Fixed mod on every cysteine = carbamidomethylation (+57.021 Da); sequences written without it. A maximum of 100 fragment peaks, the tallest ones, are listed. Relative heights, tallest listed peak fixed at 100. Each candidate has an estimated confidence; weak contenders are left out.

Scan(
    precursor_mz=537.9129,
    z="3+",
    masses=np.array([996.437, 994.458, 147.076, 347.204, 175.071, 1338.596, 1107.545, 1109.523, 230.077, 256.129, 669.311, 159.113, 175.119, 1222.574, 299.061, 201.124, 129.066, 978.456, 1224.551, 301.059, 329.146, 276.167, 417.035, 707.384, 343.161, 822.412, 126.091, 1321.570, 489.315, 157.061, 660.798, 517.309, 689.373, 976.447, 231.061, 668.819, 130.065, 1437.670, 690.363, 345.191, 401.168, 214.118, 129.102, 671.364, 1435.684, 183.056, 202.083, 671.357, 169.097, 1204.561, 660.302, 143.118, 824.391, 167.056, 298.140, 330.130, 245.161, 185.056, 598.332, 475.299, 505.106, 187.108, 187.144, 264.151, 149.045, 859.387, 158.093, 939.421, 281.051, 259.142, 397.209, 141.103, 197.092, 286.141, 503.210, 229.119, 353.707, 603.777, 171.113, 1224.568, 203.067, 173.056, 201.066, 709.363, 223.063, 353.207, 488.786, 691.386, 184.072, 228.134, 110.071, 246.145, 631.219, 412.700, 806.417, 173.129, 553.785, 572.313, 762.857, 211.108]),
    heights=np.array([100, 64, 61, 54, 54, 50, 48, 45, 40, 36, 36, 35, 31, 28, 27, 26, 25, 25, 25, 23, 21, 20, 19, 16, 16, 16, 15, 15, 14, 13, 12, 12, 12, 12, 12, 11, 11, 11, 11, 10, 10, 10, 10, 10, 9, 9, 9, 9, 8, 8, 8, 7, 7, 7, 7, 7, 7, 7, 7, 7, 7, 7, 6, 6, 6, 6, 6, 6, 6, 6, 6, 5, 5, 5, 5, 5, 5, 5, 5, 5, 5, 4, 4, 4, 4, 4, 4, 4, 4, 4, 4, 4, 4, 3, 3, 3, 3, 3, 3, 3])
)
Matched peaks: nothing assigned
Putative peptide: unassigned

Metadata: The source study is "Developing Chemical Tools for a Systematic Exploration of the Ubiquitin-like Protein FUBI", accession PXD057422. The sample was taken from Homo sapiens. Experimental condition: strain: HEK293T; material: cell lysate pulldown; extract: neutravidin affinity pulldown. Protease for the digest: trypsin. Instrument | Orbitrap Exploris 480. Where isotope peaks gave a fragment's charge, it was converted to its singly charged m/z.